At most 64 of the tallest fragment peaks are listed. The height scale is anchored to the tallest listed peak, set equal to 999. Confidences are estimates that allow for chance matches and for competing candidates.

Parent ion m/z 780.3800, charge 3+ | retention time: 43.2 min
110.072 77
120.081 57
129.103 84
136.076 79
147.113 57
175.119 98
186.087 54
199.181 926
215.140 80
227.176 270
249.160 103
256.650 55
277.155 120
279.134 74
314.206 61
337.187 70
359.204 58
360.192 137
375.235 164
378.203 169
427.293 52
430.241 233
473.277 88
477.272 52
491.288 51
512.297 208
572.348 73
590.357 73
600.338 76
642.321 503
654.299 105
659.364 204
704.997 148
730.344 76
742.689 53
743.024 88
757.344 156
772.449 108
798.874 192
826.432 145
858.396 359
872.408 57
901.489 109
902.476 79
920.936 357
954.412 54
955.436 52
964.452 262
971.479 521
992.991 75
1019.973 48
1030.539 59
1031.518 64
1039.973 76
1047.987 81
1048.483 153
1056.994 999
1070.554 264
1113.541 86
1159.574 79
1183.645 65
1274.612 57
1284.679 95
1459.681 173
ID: LIGQSPFHGQDEEELFHSIR
Match confidence: very high, 99%
Could also be: n/a
Molecular formula: C104H155N29O33 | Intensity explained: 55% | Source protein: Protein kinase C theta type (PRKCQ, Q04759) | Location: 573-592 | Protein's organism: Homo sapiens | Observed mass: 2338.118 Da | Order taken from the database: G3-Q4, G9-Q10, S18-I19
Peaks accounted for: 175.119 -> y1 | 375.235 -> y3 | 512.297 -> y4 | 256.650 -> y4(2+) | 659.364 -> y5 | 772.449 -> y6 | 901.489 -> y7 | 1030.539 -> y8 | 1159.574 -> y9 | 1274.612 -> y10 | 1459.681 -> y12 | 730.344 -> y12(2+) | 798.874 -> y13(2+) | 872.408 -> y14(2+) | 920.936 -> y15(2+) | 964.452 -> y16(2+) | 1056.994 -> y18(2+) | 704.997 -> y18(3+) | 1113.541 -> y19(2+) | 742.689 -> y19(3+) | 227.176 -> b2 | 1019.973 -> y17-NH3(2+) | 1047.987 -> y18-H2O(2+) | 1048.483 -> y18-NH3(2+) | 199.181 -> a2 | 186.087 -> GQ internal | 110.072 -> imm. H | 120.081 -> imm. F | 743.024 -> y19(3+) isotope

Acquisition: Species: Homo sapiens. MS2 fragmentation method: HCD.